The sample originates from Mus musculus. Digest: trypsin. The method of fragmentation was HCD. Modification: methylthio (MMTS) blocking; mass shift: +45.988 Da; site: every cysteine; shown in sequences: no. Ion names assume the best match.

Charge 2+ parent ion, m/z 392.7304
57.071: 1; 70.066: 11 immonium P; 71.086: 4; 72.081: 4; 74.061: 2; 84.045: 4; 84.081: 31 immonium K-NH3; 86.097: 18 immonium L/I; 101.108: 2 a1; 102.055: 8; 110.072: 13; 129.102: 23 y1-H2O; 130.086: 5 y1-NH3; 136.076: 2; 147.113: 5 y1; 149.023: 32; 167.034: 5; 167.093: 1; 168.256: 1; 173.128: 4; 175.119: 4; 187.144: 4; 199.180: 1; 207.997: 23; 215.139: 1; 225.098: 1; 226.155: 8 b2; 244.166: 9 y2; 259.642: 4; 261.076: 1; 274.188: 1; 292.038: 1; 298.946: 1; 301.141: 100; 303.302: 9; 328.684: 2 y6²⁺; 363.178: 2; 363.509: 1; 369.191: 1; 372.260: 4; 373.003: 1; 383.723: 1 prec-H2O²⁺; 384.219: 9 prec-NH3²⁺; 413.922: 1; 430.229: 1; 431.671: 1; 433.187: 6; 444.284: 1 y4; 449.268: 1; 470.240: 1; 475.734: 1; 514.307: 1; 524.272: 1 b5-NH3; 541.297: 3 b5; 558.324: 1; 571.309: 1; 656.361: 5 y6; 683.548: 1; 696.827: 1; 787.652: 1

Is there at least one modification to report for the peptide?
None.

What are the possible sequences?
KPDSLPK
Conf.: 0.95

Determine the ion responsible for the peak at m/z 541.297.
The m/z 541.297 peak is b5, meaning the first 5 residues (KPDSL), charge 1+.

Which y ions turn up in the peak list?
y1, y2, y4 and y6.